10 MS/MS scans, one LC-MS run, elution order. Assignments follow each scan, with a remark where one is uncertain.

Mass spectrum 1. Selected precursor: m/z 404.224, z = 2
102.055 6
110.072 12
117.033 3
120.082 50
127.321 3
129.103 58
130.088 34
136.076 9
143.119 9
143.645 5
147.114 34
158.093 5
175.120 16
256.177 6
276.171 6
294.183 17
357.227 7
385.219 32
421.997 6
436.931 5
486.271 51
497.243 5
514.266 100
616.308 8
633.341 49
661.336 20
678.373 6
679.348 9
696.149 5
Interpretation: KQGAQ(deam)FK
Match probability: 0.35
Other possibilities: KQ(deam)GAQFK (prob. 0.30); KAEQGFK (prob. 0.30)
Observed mass: 806.433 Da
Identified fragments (best match): 147.114 = y1, 294.183 = y2, 679.348 = y6, 385.219 = b4, 514.266 = b5, 661.336 = b6, 129.103 = y1-H2O, 130.088 = y1-NH3, 276.171 = y2-H2O, 497.243 = b5-NH3, 357.227 = a4, 486.271 = a5, 633.341 = a6, 120.082 = immonium F

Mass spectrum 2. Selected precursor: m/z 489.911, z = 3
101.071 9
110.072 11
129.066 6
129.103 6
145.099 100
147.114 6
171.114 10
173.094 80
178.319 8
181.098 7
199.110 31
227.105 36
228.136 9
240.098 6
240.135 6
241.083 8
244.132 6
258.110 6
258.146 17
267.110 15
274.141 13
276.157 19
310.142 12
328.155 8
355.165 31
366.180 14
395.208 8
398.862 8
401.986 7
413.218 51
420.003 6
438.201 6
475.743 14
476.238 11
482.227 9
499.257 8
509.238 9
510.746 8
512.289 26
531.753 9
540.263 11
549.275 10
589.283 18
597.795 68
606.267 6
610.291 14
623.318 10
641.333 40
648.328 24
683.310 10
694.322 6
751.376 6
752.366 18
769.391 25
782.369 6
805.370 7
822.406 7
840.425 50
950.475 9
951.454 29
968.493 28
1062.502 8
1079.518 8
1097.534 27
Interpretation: TATPQ(deam)QAQEVHEK
Match probability: 0.98
Other possibilities: none
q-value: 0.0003
Taxon: Homo sapiens
Observed mass: 1466.711 Da
Identified fragments: 147.114 = y1, 276.157 = y2, 413.218 = y3, 512.289 = y4, 641.333 = y5, 769.391 = y6, 840.425 = y7, 968.493 = y8, 1097.534 = y9, 549.275 = y9 2+, 597.795 = y10 2+, 648.328 = y11 2+, 173.094 = b2, 274.141 = b3, 129.103 = y1-H2O, 258.146 = y2-H2O, 395.208 = y3-H2O, 623.318 = y5-H2O, 751.376 = y6-H2O, 752.366 = y6-NH3, 822.406 = y7-H2O, 950.475 = y8-H2O, 951.454 = y8-NH3, 475.743 = y8-H2O 2+, 476.238 = y8-NH3 2+, 1079.518 = y9-H2O, 540.263 = y9-H2O 2+, 589.283 = y10-NH3 2+, 482.227 = b5-H2O, 610.291 = b6-H2O, 145.099 = a2, 171.114 = internal TP-CO, 181.098 = internal TP-H2O, 199.110 = internal TP, 227.105 = internal PQ(deam), 258.110 = internal Q(deam)Q, 267.110 = internal HE, 310.142 = internal TPQ(deam)-H2O, 328.155 = internal TPQ(deam), 355.165 = internal PQ(deam)Q, 366.180 = internal EVH, 683.310 = internal PQ(deam)QAQE, 101.071 = immonium Q, 110.072 = immonium H

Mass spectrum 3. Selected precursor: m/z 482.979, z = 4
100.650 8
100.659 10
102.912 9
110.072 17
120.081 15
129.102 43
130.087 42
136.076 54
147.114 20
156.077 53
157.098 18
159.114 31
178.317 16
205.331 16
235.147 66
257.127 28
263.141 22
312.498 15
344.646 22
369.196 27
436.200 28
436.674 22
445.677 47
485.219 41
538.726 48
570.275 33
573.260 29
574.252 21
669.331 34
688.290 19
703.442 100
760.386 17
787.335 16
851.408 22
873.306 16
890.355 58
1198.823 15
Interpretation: PKEGQEIASVSDDHTC(cam)R
Match probability: 0.90
Other possibilities: none
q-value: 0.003
Taxon: Homo sapiens
Observed mass: 1927.887 Da
Identified fragments: 436.200 = y3, 573.260 = y4, 688.290 = y5, 344.646 = y5 2+, 890.355 = y7, 445.677 = y7 2+, 538.726 = y9 2+, 574.252 = y10 2+, 669.331 = b6, 873.306 = y7-NH3, 436.674 = y7-H2O 2+, 110.072 = immonium H

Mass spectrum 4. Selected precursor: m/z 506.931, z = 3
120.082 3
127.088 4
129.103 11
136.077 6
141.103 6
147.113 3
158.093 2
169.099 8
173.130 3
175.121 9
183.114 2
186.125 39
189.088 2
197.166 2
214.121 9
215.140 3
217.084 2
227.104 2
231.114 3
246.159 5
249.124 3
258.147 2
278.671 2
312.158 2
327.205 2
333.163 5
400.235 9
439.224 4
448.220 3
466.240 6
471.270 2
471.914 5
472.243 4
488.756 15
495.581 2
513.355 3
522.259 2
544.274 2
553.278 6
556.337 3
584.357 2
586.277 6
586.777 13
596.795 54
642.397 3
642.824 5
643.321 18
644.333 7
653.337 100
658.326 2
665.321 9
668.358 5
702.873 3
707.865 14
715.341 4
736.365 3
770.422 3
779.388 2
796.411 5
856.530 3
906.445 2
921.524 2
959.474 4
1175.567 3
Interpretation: NVLSEYQQ(deam)RPQR
Match probability: 0.90
Other possibilities: NVLSEYQ(deam)QRPQR (prob. 0.10)
Same sequence; the site is what is uncertain.
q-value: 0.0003
Taxon: Homo sapiens
Observed mass: 1517.771 Da
Identified fragments (best match): 175.121 = y1, 400.235 = y3, 556.337 = y4, 278.671 = y4 2+, 488.756 = y7 2+, 553.278 = y8 2+, 596.795 = y9 2+, 653.337 = y10 2+, 702.873 = y11 2+, 214.121 = b2, 327.205 = b3, 158.093 = y1-NH3, 668.358 = y5-NH3, 796.411 = y6-NH3, 959.474 = y7-NH3, 544.274 = y8-H2O 2+, 644.333 = y10-H2O 2+, 186.125 = a2, 189.088 = internal SE-CO, 217.084 = internal SE, 136.077 = immonium Y

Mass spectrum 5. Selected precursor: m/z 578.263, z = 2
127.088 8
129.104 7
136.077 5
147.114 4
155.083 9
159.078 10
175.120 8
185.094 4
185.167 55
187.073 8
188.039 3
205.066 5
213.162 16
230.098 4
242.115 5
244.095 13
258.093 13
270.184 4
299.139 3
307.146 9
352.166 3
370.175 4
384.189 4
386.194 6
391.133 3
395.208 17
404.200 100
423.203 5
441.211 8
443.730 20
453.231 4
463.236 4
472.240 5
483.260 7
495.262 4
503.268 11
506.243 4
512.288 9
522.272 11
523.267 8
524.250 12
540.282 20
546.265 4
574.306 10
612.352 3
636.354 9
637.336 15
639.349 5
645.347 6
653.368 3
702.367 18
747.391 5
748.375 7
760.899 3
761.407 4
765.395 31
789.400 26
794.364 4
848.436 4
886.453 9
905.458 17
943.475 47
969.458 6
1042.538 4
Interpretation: DAGM(ox)QLQ(deam)GYR
Match probability: 0.95
Other possibilities: none
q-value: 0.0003
Taxon: Homo sapiens
Observed mass: 1154.511 Da
Identified fragments: 175.120 = y1, 395.208 = y3, 524.250 = y4, 637.336 = y5, 765.395 = y6, 969.458 = y8, 187.073 = b2, 244.095 = b3, 391.133 = b4, 506.243 = y4-H2O, 748.375 = y6-NH3, 848.436 = y7-CH4SO, 905.458 = y8-CH4SO, 159.078 = a2, 546.265 = prec-CH4SO 2+, 136.077 = immonium Y

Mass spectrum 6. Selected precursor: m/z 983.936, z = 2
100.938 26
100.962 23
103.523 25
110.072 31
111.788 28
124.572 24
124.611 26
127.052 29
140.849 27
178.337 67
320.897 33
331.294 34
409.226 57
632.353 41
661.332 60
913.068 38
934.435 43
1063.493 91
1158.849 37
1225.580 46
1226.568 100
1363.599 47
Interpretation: VDC(cam)TQHYELC(cam)SGNQ(deam)VR
Match probability: 0.50
Other possibilities: VDC(cam)TQHYELC(cam)SGN(deam)QVR (prob. 0.35); another sequence or form (prob. 0.15)
Same sequence; the site is what is uncertain.
Taxon: Homo sapiens
Observed mass: 1965.857 Da
Identified fragments (best match): 661.332 = y6, 934.435 = y8, 1063.493 = y9, 1226.568 = y10, 1363.599 = y11, 110.072 = immonium H

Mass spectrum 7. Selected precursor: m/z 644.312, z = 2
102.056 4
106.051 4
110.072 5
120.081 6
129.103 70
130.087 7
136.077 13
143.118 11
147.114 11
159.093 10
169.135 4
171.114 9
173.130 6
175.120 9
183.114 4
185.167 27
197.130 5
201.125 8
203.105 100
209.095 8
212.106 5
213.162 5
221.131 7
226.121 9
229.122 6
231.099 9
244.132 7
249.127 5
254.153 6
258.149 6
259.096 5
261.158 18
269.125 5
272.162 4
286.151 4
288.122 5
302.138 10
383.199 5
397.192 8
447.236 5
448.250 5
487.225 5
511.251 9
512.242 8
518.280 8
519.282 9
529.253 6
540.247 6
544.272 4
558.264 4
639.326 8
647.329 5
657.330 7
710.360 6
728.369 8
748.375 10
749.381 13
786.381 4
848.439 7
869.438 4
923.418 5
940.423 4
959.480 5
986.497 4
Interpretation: AVTEGAQAVEEPS
Match probability: 0.99
Other possibilities: none
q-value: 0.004
Taxon: Homo sapiens
Observed mass: 1286.609 Da
Identified fragments: 106.051 = y1, 203.105 = y2, 171.114 = b2, 272.162 = b3, 657.330 = b7, 728.369 = b8, 254.153 = b3-H2O, 383.199 = b4-H2O, 511.251 = b6-H2O, 710.360 = b8-H2O, 143.118 = a2, 288.122 = internal TEG, 102.056 = immonium E

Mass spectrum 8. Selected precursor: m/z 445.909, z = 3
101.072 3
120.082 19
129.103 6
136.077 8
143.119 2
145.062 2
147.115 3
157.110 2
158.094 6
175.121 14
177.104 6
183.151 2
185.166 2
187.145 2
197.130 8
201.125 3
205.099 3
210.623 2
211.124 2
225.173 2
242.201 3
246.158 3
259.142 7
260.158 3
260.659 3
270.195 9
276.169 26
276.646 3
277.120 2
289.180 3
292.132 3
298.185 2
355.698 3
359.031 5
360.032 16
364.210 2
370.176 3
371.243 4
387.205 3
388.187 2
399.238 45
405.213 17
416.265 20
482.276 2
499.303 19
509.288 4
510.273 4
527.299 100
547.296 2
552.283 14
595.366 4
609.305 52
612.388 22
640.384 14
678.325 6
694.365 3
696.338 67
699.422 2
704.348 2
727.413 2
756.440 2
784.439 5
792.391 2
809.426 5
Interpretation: no confident match
Observed mass: 1334.705 Da

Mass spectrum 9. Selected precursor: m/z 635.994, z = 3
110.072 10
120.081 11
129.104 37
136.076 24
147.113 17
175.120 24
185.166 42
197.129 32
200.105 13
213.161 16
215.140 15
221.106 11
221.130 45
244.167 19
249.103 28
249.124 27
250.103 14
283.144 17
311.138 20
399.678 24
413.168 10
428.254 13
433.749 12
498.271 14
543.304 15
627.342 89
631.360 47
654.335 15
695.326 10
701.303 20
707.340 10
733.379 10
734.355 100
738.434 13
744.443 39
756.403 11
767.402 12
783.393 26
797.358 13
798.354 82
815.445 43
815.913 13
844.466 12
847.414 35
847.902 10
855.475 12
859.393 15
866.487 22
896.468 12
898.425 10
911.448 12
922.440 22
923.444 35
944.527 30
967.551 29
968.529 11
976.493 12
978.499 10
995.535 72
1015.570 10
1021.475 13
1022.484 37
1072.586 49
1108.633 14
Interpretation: VLSRPNAQELPSM(ox)YQ(deam)R
Match probability: 0.85
Other possibilities: another sequence or form (prob. 0.15)
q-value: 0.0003
Taxon: Homo sapiens
Observed mass: 1904.960 Da
Identified fragments: 175.120 = y1, 701.303 = y5, 798.354 = y6, 399.678 = y6 2+, 911.448 = y7, 847.414 = y14 2+, 213.161 = b2, 738.434 = b7, 866.487 = b8, 433.749 = b8 2+, 995.535 = b9, 498.271 = b9 2+, 1108.633 = b10, 734.355 = y6-CH4SO, 1022.484 = y8-H2O, 978.499 = b9-NH3, 185.166 = a2, 283.144 = internal PNA, 136.076 = immonium Y

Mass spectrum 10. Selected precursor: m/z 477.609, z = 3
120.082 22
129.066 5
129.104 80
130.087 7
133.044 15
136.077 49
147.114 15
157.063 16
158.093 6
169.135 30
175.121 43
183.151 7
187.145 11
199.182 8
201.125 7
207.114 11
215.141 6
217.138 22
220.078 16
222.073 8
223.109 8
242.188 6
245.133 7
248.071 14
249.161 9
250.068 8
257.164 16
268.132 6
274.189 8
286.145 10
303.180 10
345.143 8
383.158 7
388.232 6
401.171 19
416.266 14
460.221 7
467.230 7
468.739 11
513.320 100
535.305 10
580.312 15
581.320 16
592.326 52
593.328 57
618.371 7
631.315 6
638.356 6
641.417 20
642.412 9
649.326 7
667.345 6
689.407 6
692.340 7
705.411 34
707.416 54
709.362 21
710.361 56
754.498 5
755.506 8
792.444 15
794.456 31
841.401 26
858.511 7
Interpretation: (fo)-KEDLYLKPIQR
Match probability: 0.30
Other possibilities: another sequence or form (prob. 0.70)
Observed mass: 1429.805 Da
Identified fragments: 175.121 = y1, 303.180 = y2, 416.266 = y3, 513.320 = y4, 257.164 = y4 2+, 641.417 = y5, 754.498 = y6, 286.145 = b2, 401.171 = b3, 158.093 = y1-NH3, 268.132 = b2-H2O, 383.158 = b3-H2O, 129.104 = a1, 136.077 = immonium Y

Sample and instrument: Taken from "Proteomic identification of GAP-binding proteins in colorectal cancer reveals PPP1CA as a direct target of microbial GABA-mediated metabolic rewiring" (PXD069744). Species of origin: Homo sapiens. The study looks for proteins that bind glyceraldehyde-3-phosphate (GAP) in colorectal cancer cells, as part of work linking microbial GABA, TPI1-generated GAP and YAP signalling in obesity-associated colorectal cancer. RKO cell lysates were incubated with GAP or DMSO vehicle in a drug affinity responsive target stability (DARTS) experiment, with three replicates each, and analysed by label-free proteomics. The sample: strain: RKO; material: cell lysate; health: colorectal cancer; treatment: vehicle (DMSO). Protease used: trypsin. These are HCD spectra acquired on Orbitrap Fusion Lumos.